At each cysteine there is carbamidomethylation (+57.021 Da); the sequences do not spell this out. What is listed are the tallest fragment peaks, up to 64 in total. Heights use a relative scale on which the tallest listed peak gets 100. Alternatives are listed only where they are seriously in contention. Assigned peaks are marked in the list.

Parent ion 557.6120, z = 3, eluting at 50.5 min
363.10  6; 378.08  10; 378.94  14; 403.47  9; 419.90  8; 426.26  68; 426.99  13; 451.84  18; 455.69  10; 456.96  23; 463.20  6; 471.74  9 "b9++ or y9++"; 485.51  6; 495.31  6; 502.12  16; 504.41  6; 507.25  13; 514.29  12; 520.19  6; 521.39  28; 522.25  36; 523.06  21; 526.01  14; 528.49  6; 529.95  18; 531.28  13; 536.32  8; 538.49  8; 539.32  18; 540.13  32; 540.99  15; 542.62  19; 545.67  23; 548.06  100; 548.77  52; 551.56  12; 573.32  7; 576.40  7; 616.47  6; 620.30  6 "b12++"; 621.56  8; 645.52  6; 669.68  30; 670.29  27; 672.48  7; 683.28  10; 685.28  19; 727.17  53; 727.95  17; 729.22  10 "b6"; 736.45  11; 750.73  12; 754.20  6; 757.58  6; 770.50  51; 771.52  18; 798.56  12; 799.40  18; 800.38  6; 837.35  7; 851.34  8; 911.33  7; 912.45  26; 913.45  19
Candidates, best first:
  HCAM(ox)RGAAASPLVWK (0.50)
  something else (0.50)
Measured neutral mass: 1669.814 Da

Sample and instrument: The protease here was trypsin. Fragmentation: CID. Fragment tolerance: 0.5 m/z.